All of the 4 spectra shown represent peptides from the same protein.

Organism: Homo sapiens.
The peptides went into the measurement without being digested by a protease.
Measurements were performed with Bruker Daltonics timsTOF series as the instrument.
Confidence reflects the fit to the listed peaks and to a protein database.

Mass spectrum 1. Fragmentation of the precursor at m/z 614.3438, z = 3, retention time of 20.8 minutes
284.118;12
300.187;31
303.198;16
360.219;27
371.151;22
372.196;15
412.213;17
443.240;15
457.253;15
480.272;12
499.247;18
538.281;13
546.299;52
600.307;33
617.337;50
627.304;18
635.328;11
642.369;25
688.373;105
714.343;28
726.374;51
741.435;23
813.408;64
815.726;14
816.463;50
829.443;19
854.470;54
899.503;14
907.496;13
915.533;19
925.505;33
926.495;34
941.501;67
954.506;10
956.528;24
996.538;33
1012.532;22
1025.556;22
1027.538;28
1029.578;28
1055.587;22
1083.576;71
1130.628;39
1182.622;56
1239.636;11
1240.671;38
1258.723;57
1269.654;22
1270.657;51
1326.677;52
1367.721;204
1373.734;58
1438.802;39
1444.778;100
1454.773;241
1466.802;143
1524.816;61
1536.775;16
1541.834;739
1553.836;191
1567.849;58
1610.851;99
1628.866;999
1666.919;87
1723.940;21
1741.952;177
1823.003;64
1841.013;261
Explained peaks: 303.198 y3 +KVG, 360.219 y4 +G, 546.299 y5 +W, 617.337 y6 +A, 688.373 y7 +A, 816.463 y8 +K, 915.533 y9 +V, 1029.578 y10 +N, 1130.628 y11 +T, 1258.723 y12 +K, 1373.734 y13 +D, 1444.778 y14 +A, 1541.834 y15 +P, 1628.866 y16 +S, 1741.952 y17 +L, 300.187 b3 +VLS, 926.495 b9, 1025.556 b10 +V, 1666.919 b16, 600.307 y6-NH3, 1524.816 y15-NH3, 1610.851 y16-H2O, 1723.940 y17-H2O, 1841.013 prec, 284.118 int(PAD), 371.151 int(SPAD), 372.196 int(WGK), 412.213 int(PADK), 443.240 int(AWGK), 457.253 int(KAAW), 627.304 int(PADKTN)
Putative peptide: VLSPADKTNVKAAWGKVG
Confidence: 99%

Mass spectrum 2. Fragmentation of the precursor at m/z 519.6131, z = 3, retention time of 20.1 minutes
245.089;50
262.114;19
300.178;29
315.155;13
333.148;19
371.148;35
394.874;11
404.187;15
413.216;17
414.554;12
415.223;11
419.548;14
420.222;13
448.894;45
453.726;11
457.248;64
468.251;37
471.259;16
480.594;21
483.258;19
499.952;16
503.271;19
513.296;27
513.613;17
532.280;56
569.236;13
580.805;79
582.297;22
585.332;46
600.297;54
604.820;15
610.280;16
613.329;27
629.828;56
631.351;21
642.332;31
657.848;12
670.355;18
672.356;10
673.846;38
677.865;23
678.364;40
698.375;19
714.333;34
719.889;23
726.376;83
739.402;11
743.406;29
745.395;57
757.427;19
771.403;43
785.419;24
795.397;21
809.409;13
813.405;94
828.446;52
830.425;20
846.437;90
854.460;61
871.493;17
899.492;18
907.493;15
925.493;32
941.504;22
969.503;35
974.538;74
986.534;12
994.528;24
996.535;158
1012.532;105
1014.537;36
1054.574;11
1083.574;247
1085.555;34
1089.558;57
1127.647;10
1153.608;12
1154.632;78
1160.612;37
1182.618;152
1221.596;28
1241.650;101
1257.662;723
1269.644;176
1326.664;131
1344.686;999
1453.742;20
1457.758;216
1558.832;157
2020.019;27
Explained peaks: 262.114 y2 +WG, 333.148 y3 +A, 404.187 y4 +A, 532.280 y5 +K, 631.351 y6 +V, 745.395 y7 +N, 846.437 y8 +T, 974.538 y9 +K, 1089.558 y10 +D, 1160.612 y11 +A, 580.805 y11 2+, 1257.662 y12 +P, 1344.686 y13 +S, 448.894 y13 3+, 1457.758 y14 +L, 300.178 b3 +VLS, 513.296 b10 2+, 828.446 y8-H2O, 415.223 y8-NH3 2+, 1326.664 y13-H2O, 795.397 b8-NH3, 513.613 prec-H2O 3+, 371.148 int(SPAD), 457.248 int(KAAW)
Putative peptide: VLSPADKTNVKAAWG
Confidence: 99%

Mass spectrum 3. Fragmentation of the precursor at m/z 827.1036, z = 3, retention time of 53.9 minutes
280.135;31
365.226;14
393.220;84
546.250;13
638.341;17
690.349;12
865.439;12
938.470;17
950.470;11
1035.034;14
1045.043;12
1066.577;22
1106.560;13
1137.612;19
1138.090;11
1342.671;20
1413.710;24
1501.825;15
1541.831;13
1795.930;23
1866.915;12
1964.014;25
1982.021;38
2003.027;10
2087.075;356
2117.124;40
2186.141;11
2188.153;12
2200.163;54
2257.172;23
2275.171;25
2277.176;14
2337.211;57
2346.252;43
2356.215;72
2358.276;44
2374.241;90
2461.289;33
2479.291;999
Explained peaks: 1066.577 y10, 1137.612 y11 +A, 1541.831 y15, 2087.075 y20, 2200.163 y21 +L, 2337.211 y22 +H, 280.135 b3 +AAH, 393.220 b4 +L, 690.349 b7 +PAE, 938.470 b9 +FT, 1106.560 b11 +PA, 1342.671 b13 +VH, 1413.710 b14 +A, 2117.124 b20, 2188.153 b21 +A, 2275.171 b22 +S, 1138.090 b22 2+, 2374.241 b23 +V, 1035.034 y20-H2O 2+, 2257.172 b22-H2O, 2356.215 b23-H2O, 365.226 a4, 2346.252 a23, 2479.291 prec, 546.250 int(PAEFT)
Putative peptide: AAHLPAEFTPAVHASLDKFLASVS
Confidence: 99%

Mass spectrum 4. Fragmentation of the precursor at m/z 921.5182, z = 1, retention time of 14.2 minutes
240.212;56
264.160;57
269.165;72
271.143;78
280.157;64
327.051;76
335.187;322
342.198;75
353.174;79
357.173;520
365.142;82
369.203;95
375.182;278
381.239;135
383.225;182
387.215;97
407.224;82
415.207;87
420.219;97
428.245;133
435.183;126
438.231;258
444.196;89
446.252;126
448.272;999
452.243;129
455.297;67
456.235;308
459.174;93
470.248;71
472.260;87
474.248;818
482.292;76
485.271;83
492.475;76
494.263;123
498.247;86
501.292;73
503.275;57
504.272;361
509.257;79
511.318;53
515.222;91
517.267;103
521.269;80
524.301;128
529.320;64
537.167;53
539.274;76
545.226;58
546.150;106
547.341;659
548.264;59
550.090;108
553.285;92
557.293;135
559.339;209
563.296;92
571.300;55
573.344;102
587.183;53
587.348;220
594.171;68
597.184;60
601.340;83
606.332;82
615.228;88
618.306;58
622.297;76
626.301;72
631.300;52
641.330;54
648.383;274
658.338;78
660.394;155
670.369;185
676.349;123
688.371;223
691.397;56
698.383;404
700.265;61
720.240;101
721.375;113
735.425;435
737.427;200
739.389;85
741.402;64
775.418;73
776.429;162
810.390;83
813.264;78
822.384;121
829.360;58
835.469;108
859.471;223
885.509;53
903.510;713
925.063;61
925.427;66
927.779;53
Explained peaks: 335.187 y3 +TSK, 448.272 y4 +L, 547.341 y5 +V, 648.383 y6 +T, 735.425 y7 +S, 375.182 b4, 474.248 b5 +V, 587.348 b6 +L, 688.371 b7 +T, 775.418 b8 +S, 529.320 y5-H2O, 357.173 b4-H2O, 456.235 b5-H2O, 670.369 b7-H2O, 446.252 a5, 559.339 a6, 660.394 a7, 903.510 prec-H2O, 387.215 int(VSTV)
Putative peptide: SVSTVLTSK
Confidence: 99%

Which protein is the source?
Hemoglobin subunit alpha (HBA1, P69905).

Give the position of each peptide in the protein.
VLSPADKTNVKAAWG (2-16), VLSPADKTNVKAAWGKVG (2-19), AAHLPAEFTPAVHASLDKFLASVS (111-134), SVSTVLTSK (132-140).

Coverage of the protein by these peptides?
They cover 34% of the protein, 48 of its 142 residues.